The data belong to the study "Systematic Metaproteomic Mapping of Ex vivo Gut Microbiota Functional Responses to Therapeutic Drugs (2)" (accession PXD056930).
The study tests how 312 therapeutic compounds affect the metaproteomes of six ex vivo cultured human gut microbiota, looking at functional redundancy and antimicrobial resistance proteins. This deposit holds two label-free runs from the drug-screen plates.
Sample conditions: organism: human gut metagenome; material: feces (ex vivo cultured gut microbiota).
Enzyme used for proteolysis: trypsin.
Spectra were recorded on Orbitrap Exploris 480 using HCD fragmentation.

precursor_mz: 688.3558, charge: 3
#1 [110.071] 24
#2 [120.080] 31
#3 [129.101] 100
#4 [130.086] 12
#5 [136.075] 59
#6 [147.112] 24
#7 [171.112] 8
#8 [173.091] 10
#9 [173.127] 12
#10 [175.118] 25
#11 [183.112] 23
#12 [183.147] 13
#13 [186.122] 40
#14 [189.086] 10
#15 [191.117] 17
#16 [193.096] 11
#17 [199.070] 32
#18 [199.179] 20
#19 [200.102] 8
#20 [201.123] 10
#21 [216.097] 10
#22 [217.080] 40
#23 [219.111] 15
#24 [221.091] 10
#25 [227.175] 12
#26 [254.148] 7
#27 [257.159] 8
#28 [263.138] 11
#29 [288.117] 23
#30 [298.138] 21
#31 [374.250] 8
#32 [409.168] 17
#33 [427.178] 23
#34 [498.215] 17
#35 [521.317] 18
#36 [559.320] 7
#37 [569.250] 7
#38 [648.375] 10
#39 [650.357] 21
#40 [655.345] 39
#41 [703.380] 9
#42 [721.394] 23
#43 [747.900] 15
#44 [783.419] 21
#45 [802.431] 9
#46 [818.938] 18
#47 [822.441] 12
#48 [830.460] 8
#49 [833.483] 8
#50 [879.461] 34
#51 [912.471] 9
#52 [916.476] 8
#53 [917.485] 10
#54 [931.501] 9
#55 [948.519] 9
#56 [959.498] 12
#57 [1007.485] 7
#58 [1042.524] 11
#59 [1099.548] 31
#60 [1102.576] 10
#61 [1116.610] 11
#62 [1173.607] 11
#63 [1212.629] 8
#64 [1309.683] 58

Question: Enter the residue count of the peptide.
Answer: A total of 20 residues.

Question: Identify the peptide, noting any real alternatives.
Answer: (pyro)-QVSEAAGKPLGYGTAEFAKR
Confidence in the match: 99%
Also possible: none in contention

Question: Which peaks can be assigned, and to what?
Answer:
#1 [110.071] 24 [unassigned]
#2 [120.080] 31 [Imm-F]
#3 [129.101] 100 [unassigned]
#4 [130.086] 12 [unassigned]
#5 [136.075] 59 [Imm-Y]
#6 [147.112] 24 [unassigned]
#7 [171.112] 8 [int LG]
#8 [173.091] 10 [int TA]
#9 [173.127] 12 [unassigned]
#10 [175.118] 25 [y1]
#11 [183.112] 23 [a2]
#12 [183.147] 13 [unassigned]
#13 [186.122] 40 [int GK]
#14 [189.086] 10 [int SE-CO]
#15 [191.117] 17 [int FA-CO]
#16 [193.096] 11 [b2-H2O]
#17 [199.070] 32 [int SE-H2O]
#18 [199.179] 20 [unassigned]
#19 [200.102] 8 [int AAG]
#20 [201.123] 10 [unassigned]
#21 [216.097] 10 [unassigned]
#22 [217.080] 40 [int SE]
#23 [219.111] 15 [int FA]
#24 [221.091] 10 [int GY]
#25 [227.175] 12 [unassigned]
#26 [254.148] 7 [unassigned]
#27 [257.159] 8 [int AGK]
#28 [263.138] 11 [unassigned]
#29 [288.117] 23 [int SEA]
#30 [298.138] 21 [b3]
#31 [374.250] 8 [y3]
#32 [409.168] 17 [b4-H2O]
#33 [427.178] 23 [b4]
#34 [498.215] 17 [b5]
#35 [521.317] 18 [y4]
#36 [559.320] 7 [unassigned]
#37 [569.250] 7 [b6]
#38 [648.375] 10 [unassigned]
#39 [650.357] 21 [y5]
#40 [655.345] 39 [y12^2+]
#41 [703.380] 9 [y6-H2O]
#42 [721.394] 23 [y6]
#43 [747.900] 15 [y14^2+]
#44 [783.419] 21 [y15^2+]
#45 [802.431] 9 [unassigned]
#46 [818.938] 18 [y16^2+]
#47 [822.441] 12 [y7]
#48 [830.460] 8 [unassigned]
#49 [833.483] 8 [unassigned]
#50 [879.461] 34 [y8]
#51 [912.471] 9 [unassigned]
#52 [916.476] 8 [unassigned]
#53 [917.485] 10 [unassigned]
#54 [931.501] 9 [unassigned]
#55 [948.519] 9 [unassigned]
#56 [959.498] 12 [unassigned]
#57 [1007.485] 7 [unassigned]
#58 [1042.524] 11 [y9]
#59 [1099.548] 31 [y10]
#60 [1102.576] 10 [unassigned]
#61 [1116.610] 11 [unassigned]
#62 [1173.607] 11 [unassigned]
#63 [1212.629] 8 [y11]
#64 [1309.683] 58 [y12]